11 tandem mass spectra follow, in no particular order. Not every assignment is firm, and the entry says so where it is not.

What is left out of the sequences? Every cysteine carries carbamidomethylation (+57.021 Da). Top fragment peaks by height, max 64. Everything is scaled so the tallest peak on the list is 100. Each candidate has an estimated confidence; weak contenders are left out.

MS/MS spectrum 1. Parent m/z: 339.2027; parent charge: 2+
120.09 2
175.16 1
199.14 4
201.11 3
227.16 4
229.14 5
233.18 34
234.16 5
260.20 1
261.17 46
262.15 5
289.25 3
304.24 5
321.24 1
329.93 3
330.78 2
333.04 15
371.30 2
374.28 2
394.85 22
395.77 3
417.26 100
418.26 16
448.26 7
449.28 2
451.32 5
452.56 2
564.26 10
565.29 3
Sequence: unidentified

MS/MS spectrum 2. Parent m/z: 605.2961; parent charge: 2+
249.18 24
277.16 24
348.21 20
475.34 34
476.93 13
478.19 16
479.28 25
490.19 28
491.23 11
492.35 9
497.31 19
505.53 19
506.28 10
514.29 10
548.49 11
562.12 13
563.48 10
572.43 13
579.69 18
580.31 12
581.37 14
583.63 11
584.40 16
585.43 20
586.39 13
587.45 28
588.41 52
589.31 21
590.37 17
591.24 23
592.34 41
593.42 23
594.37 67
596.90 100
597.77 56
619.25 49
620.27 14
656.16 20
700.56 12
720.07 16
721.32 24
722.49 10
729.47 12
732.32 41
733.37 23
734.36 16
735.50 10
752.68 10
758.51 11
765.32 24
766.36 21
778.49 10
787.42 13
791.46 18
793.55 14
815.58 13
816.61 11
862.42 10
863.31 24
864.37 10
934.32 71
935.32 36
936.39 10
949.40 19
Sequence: unidentified

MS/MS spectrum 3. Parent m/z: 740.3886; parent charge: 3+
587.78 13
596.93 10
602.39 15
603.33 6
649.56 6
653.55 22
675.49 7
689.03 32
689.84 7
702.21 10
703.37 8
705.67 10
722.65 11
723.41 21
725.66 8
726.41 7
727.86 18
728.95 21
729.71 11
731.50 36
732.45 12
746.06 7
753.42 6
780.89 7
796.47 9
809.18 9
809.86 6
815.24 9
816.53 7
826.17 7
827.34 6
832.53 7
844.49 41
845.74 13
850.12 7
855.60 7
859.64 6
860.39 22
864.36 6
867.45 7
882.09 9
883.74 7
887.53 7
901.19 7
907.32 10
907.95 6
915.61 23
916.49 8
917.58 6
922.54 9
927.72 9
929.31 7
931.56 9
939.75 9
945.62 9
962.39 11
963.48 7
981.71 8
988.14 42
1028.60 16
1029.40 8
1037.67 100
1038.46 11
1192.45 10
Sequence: not identified

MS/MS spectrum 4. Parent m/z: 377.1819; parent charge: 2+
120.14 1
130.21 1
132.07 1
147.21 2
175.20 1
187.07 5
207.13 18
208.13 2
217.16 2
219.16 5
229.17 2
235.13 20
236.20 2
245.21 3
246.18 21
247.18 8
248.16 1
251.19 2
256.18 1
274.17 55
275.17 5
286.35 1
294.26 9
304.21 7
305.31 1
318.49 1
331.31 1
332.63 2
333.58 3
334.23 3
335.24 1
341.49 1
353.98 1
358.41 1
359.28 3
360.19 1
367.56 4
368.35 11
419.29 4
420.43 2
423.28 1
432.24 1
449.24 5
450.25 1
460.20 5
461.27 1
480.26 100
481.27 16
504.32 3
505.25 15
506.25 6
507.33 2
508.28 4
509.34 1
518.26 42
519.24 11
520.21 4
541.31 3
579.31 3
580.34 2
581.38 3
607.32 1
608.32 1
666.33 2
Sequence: none found

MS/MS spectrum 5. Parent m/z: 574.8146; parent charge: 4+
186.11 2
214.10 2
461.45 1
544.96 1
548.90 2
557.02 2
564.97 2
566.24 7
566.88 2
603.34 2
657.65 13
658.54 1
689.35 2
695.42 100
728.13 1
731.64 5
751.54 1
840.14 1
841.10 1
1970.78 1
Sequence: not identified

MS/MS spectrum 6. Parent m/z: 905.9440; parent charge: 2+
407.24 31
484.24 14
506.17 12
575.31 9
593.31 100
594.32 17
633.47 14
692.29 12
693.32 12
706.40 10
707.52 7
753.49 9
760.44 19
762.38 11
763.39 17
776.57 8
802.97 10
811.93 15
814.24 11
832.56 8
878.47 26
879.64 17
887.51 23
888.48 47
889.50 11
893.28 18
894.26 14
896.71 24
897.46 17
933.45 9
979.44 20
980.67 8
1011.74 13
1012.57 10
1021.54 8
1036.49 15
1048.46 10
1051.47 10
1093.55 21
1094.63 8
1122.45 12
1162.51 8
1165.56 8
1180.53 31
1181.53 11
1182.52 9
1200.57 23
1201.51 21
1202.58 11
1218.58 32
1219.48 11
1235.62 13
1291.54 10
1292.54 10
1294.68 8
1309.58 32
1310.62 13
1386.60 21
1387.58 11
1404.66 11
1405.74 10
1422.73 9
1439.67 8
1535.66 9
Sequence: no reliable match

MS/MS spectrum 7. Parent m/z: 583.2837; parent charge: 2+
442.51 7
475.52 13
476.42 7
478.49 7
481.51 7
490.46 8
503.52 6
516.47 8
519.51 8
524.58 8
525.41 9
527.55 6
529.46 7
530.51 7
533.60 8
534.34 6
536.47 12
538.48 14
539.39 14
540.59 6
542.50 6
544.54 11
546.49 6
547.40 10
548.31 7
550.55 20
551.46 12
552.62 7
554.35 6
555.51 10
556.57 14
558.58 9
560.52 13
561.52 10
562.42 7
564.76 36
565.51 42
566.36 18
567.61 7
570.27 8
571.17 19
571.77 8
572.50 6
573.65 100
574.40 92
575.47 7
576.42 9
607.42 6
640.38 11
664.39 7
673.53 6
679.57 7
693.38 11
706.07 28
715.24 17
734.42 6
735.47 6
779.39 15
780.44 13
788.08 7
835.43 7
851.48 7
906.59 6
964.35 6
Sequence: no reliable match

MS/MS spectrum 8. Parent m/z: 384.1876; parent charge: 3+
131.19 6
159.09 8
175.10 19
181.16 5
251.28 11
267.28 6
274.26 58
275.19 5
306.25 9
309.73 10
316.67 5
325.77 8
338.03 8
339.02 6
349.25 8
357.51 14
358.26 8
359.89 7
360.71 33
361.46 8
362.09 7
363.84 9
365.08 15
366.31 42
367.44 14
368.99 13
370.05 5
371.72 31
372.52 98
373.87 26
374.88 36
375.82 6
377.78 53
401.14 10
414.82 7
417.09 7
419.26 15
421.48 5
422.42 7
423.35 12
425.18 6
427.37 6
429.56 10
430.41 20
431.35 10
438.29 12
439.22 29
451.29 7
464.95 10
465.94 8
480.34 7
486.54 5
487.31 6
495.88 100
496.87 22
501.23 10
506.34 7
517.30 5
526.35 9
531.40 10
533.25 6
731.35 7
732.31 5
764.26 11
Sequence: none found

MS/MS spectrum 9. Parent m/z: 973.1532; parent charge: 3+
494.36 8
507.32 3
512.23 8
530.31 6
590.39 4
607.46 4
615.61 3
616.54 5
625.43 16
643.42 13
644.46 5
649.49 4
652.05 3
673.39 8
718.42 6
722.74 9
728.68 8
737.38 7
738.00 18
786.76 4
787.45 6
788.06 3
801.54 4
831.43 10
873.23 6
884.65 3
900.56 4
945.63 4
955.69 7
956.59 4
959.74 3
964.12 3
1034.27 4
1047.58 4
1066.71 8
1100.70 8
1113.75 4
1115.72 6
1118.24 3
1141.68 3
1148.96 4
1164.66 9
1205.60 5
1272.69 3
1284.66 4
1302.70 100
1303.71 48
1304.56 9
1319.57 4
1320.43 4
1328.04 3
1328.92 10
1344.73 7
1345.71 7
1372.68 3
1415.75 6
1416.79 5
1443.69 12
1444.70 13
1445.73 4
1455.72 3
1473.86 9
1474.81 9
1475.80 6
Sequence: unidentified

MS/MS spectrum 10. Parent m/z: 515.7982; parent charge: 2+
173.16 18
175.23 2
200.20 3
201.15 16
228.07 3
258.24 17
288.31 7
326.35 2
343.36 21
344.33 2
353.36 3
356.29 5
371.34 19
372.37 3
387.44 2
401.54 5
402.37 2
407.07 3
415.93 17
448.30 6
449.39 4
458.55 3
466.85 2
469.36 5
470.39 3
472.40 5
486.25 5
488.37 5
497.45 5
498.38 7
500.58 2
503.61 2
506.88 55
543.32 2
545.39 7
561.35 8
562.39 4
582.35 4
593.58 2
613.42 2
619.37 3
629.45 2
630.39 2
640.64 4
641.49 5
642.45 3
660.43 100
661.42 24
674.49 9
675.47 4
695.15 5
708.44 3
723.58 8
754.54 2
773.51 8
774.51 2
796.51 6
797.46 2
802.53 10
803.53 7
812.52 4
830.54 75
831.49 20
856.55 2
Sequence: EKLDEIKR, probability 50%
Peak annotations: 175.23 [y1] | 545.39 [y4] | 660.43 [y5] | 773.51 [y6] | 258.24 [b2] | 371.34 [b3] | 486.25 [b4] | 856.55 [b7] | 353.36 [b3-H2O] | 469.36 [b4-NH3] | 343.36 [a3] | 506.88 [precursor-H2O(2+)] | 372.37 [b3 13C] | 661.42 [y5 13C] | 774.51 [y6 13C]

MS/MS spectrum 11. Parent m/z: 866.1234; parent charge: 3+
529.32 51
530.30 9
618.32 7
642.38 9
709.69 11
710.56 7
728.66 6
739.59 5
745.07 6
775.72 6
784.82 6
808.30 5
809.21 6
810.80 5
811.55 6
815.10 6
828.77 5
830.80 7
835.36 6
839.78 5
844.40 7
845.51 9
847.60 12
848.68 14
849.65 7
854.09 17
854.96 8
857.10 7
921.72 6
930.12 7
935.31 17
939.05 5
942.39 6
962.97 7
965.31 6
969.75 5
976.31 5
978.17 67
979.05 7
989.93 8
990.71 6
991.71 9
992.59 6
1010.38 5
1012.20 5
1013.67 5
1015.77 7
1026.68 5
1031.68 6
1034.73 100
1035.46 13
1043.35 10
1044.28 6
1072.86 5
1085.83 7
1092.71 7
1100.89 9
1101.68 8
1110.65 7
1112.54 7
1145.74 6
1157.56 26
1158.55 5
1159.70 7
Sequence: YPVGDNAQIQGIDAWVNILPSGIR, probability 60%
Peak annotations: 529.32 [y5] | 642.38 [y6] | 845.51 [b8] | 978.17 [b18(2+)] | 1034.73 [b19(2+)] | 530.30 [y5 13C]

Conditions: Source organism: Magallana gigas. Digestion enzyme: trypsin. Fragment masses are of low resolution, good to about 0.5 m/z.